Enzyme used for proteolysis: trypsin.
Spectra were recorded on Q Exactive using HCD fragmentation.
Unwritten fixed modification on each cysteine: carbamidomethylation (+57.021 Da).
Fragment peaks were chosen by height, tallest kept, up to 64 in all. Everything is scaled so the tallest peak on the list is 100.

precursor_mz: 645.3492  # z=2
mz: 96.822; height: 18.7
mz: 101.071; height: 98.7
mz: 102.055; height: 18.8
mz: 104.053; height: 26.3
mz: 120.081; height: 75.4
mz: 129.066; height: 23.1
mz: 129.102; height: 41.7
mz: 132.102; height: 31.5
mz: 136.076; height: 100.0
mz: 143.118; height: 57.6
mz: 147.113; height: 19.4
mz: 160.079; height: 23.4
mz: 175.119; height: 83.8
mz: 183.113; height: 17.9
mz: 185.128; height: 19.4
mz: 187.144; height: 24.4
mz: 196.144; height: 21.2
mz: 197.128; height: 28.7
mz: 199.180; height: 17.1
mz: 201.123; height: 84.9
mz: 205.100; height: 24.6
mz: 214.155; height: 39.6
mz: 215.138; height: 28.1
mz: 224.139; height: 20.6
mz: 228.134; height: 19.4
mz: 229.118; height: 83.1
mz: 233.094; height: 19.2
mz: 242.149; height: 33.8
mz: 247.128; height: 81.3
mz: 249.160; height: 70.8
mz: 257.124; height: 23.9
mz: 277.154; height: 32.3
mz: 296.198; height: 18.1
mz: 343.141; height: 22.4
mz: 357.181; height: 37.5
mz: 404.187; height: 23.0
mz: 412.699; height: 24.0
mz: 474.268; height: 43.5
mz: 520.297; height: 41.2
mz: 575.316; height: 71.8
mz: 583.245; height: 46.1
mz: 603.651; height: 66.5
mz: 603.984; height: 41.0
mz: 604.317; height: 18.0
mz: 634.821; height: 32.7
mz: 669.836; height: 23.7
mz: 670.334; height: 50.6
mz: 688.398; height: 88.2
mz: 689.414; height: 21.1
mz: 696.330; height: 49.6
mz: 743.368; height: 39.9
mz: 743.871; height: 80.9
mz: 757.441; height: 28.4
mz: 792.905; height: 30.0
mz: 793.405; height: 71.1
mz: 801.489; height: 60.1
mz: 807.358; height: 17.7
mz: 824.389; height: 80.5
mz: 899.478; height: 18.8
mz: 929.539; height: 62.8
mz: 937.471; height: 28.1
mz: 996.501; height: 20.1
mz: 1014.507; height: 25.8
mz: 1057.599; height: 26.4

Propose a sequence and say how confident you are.
MTQQLLTGLER [99%]

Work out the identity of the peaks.
101.071 -> Q immonium; 688.398 -> y(6); 175.119 -> y(1); 575.316 -> y(5); 929.539 -> y(8); 801.489 -> y(7); 474.268 -> y(4); 520.297 -> y(9)-18^2; 1057.599 -> y(9); 104.053 -> M immonium; 205.100 -> a(2); 343.141 -> b(3)-18; 233.094 -> b(2); 102.055 -> E immonium

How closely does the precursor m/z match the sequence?
The m/z should be 645.3477 in theory, so the error is +2.3 ppm.